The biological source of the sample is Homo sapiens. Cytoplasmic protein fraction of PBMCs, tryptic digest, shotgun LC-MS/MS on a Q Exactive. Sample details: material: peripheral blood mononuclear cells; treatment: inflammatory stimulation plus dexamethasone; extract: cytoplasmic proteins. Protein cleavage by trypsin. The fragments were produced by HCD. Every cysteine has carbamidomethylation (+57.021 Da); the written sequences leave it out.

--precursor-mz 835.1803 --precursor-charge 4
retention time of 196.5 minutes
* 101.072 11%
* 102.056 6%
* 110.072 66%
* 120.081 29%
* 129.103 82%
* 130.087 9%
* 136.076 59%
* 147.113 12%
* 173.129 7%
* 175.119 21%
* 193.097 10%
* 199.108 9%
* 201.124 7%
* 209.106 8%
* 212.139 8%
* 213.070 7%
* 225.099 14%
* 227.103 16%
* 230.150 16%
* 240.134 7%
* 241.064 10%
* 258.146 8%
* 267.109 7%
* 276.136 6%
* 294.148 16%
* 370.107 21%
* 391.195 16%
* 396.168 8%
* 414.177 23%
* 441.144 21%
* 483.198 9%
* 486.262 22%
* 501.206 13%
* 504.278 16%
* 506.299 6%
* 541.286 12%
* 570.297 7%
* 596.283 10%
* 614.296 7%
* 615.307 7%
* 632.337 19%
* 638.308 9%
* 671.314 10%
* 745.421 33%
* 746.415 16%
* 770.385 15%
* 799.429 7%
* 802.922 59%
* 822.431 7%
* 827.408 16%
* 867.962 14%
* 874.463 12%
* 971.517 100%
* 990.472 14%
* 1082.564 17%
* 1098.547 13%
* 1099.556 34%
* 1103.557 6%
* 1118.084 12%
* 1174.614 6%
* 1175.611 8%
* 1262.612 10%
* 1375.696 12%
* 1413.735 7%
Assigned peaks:
y1+: 175.119
y3+: 391.195
y4+: 504.278
y5+: 632.337
y6+: 745.421
y7+: 874.463
y8+: 971.517
y8++: 486.262
y12+: 1413.735
y14++: 799.429
y15++: 867.962
y19++: 1082.564
y20++: 1118.084
b3+: 414.177
b4+: 501.206
b5+: 614.296
b6+: 671.314
b7+: 770.385
b8+: 827.408
b9+: 990.472
b10+: 1103.557
y5-NH3+: 615.307
y9-H2O++: 541.286
b3-H2O+: 396.168
b4-H2O+: 483.198
b5-H2O+: 596.283
int SL-CO: 173.129
int PE-CO: 199.108
int SL: 201.124
int HA: 209.106
int HS: 225.099
int PE: 227.103
int EK-CO: 230.150
int EK-H2O: 240.134
int EK: 258.146
int EH: 267.109
Imm-Q: 101.072
Imm-E: 102.056
Imm-H: 110.072
Imm-F: 120.081
Imm-Y: 136.076
Peptide call: FEHSLGVGYLAGCLVHALGEKQPELQISER
Conf.: 99%
Alternative assignments: none
Modified residues: only the fixed ones
Elemental formula: C148H233N41O45S
Monoisotopic mass: 3336.6925 Da
Precursor error: -0.1 ppm
Explained intensity: 65%
Order not shown by the fragments: F1-H3, G12-V15, A17-L18, G19-Q22, S28-E29